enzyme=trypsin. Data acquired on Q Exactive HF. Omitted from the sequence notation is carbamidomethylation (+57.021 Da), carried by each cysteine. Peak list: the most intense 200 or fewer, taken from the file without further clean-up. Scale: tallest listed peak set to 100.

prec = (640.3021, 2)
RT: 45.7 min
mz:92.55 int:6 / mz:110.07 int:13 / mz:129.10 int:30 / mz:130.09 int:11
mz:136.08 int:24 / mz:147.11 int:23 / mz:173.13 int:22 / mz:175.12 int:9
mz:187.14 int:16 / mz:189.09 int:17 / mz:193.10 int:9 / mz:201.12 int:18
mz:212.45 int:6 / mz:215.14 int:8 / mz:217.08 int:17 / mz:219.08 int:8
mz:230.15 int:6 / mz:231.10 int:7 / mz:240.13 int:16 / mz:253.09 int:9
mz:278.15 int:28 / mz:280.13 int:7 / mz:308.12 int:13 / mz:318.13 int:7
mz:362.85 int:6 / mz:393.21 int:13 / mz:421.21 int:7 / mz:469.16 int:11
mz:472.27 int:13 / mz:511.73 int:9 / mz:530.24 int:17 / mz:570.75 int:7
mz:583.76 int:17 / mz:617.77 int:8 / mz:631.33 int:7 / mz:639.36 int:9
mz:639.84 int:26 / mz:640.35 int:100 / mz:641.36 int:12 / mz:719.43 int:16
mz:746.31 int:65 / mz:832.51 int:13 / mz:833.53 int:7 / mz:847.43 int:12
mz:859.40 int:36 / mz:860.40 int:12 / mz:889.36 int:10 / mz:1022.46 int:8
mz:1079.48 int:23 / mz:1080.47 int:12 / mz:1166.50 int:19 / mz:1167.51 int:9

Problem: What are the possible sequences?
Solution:
1. LSGYLSEHDMK (prob. 99%)

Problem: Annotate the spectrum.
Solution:
Imm-H 110.07
y1-H2O 129.10
y1-NH3 130.09
Imm-Y 136.08
y1 147.11
a2 173.13
internal-SE-CO 189.09
b2 201.12
internal-SE 217.08
a3 230.15
b3-H2O 240.13
internal-HD 253.09
y2 278.15
internal-SGY 308.12
a4 393.21
b4 421.21
y8++ 511.73
y4 530.24
y10++ 583.76
y6 746.31
y7 859.40
y7 isotope 860.40
y8 1022.46
y9 1079.48
y9 isotope 1080.47
y10 1166.50
y10 isotope 1167.51

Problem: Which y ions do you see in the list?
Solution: y1, y2, y4, y6, y7, y8, y9 and y10.

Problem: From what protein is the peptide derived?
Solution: Enoyl-CoA hydratase/3-hydroxyacyl-CoA dehydrogenase (BATR1942_14340, A0ABM5M0Z0), residues 724 to 734.